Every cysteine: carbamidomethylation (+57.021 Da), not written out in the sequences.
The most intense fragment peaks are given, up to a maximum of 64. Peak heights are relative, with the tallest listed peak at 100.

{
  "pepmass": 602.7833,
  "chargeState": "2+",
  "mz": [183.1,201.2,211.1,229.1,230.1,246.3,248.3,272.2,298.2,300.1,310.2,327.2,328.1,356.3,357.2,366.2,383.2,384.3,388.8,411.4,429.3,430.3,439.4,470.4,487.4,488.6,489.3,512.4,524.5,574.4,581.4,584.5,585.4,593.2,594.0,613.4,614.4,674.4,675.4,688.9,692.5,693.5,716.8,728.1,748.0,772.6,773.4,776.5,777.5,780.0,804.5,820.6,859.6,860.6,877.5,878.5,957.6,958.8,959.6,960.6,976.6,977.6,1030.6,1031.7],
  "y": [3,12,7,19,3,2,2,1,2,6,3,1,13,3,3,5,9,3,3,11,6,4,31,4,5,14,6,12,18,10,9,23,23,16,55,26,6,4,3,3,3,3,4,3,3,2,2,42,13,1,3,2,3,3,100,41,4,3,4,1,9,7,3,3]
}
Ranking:
  [+42.0106]-DAVTYTEHAR (0.85)
Modifications: acetylation on the N-terminus
Chemical formula: C51H77N15O19
Error: +0.0 ppm
Matched intensity: 75%
Measured neutral mass: 1203.552 Da
Stretches of unproven order: A9-R10
Interpreted peaks:
246.3 → y2+
383.2 → y3+
512.4 → y4+
613.4 → y5+
776.5 → y6+
388.8 → y6++
877.5 → y7+
439.4 → y7++
976.6 → y8+
488.6 → y8++
524.5 → y9++
229.1 → b2+
328.1 → b3+
429.3 → b4+
693.5 → b6+
366.2 → y3-NH3+
859.6 → y7-H2O+
211.1 → b2-H2O+
310.2 → b3-H2O+
411.4 → b4-H2O+
574.4 → b5-H2O+
804.5 → b7-H2O+
201.2 → a2+
594.0 → p-H2O++
614.4 → y5+ iso1
777.5 → y6+ iso1
878.5 → y7+ iso1
977.6 → y8+ iso1

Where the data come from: The sample was taken from Arabidopsis thaliana. The protease here was trypsin. Measured on LTQ Orbitrap Velos. MS2 resolution: low (0.5 m/z tolerance).